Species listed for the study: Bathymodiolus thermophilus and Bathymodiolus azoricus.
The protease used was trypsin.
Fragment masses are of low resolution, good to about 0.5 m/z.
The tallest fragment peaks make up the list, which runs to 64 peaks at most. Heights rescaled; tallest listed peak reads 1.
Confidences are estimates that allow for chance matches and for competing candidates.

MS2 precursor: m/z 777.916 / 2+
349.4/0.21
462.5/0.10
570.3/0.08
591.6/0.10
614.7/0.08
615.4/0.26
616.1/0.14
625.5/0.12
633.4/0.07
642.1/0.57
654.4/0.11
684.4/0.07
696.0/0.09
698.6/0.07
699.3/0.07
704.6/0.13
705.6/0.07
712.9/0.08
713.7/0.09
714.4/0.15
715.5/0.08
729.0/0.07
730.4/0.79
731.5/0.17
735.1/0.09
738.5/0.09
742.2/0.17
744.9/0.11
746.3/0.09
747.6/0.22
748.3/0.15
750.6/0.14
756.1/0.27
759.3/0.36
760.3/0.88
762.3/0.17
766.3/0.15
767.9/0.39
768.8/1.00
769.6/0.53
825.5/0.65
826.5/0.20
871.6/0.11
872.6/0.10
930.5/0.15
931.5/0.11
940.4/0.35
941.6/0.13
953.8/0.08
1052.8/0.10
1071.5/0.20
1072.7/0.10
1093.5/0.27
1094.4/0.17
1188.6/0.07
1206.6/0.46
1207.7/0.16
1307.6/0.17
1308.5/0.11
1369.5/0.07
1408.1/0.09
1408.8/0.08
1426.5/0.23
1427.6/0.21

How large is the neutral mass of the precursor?
(m/z − 1.00728) × 2 = 1553.817 Da.

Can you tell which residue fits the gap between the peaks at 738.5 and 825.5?
Between the peaks lies a gap of 87.0, matching serine (S), for which the residue mass is 87.0.

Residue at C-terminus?
Lysine, symbol K.

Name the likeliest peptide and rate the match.
KGGLQMDSLYITTK
Chance of being right: 99%

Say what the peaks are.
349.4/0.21 unknown
462.5/0.10 unknown
570.3/0.08 unknown
591.6/0.10 unknown
614.7/0.08 unknown
615.4/0.26 b6
616.1/0.14 unknown
625.5/0.12 unknown
633.4/0.07 unknown
642.1/0.57 unknown
654.4/0.11 b12++
684.4/0.07 unknown
696.0/0.09 unknown
698.6/0.07 unknown
699.3/0.07 unknown
704.6/0.13 unknown
705.6/0.07 unknown
712.9/0.08 unknown
713.7/0.09 unknown
714.4/0.15 unknown
715.5/0.08 unknown
729.0/0.07 unknown
730.4/0.79 b7
731.5/0.17 b7 iso1
735.1/0.09 unknown
738.5/0.09 y6
742.2/0.17 unknown
744.9/0.11 unknown
746.3/0.09 unknown
747.6/0.22 unknown
748.3/0.15 unknown
750.6/0.14 unknown
756.1/0.27 unknown
759.3/0.36 unknown
760.3/0.88 unknown
762.3/0.17 unknown
766.3/0.15 unknown
767.9/0.39 unknown
768.8/1.00 parent-H2O++
769.6/0.53 unknown
825.5/0.65 y7
826.5/0.20 y7 iso1
871.6/0.11 unknown
872.6/0.10 unknown
930.5/0.15 b9
931.5/0.11 b9 iso1
940.4/0.35 y8
941.6/0.13 y8 iso1
953.8/0.08 unknown
1052.8/0.10 unknown
1071.5/0.20 y9
1072.7/0.10 y9 iso1
1093.5/0.27 b10
1094.4/0.17 b10 iso1
1188.6/0.07 b11-H2O
1206.6/0.46 b11
1207.7/0.16 b11 iso1
1307.6/0.17 b12
1308.5/0.11 b12 iso1
1369.5/0.07 y12
1408.1/0.09 unknown
1408.8/0.08 unknown
1426.5/0.23 unknown
1427.6/0.21 unknown

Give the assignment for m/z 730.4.
Identity of m/z 730.4: b7 - the first 7 residues (KGGLQMD), charge 1+.

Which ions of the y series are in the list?
y6, y7, y8, y9 and y12.

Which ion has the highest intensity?
The peak at m/z 768.8 comes from parent-H2O++, that is, the whole peptide after loss of water.